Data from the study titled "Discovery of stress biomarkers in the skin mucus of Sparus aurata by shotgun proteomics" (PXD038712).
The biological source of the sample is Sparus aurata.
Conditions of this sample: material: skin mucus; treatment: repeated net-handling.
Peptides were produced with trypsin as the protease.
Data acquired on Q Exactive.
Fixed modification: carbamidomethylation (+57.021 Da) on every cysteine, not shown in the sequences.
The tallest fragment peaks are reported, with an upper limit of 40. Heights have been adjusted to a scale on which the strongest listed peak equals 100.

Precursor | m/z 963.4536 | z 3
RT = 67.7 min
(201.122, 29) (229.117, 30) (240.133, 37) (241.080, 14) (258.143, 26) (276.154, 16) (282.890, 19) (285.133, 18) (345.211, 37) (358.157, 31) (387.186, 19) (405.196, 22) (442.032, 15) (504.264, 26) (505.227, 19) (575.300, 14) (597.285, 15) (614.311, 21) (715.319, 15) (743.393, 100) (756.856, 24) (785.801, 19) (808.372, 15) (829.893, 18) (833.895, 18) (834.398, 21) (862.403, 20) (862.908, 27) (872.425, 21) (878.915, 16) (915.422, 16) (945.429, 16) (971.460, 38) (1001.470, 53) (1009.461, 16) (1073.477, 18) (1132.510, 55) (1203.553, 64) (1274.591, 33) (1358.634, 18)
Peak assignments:
ion	m/z
y7+	743.393
y11+	1203.553
y10+	1132.510
y9+	1001.470
b8+	971.460
PAA internal	240.133
y12+	1274.591
b3+	358.157
b2+	229.117
a2+	201.122
y2-H2O+	258.143
y4+	504.264
y3+	405.196
b5+	614.311
y8+	872.425
b14-H2O++	834.398
y3-H2O+	387.186
b18++	1073.477
y2+	276.154
b15++	878.915
b5-NH3+	597.285
y5+	575.300
Peptide matches:
1) VEEKQEEVKEEEQAAMEEPAAVEEK 99%
Monoisotopic mass: 2887.3281 Da; Precursor mass error: +3.8 ppm; Explained intensity: 67%; Backbone bonds with an ion: 14 of 24; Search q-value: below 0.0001; From protein: Keratin, type II cytoskeletal 8-like (LOC115583920, A0A671XHD7); Location: 574-598; Organism: Sparus aurata; Observed mass: 2887.339 Da; Order taken from the database: V1-E2, K4-Q5, E6-V8, K9-Q13, P19-A20, E24-K25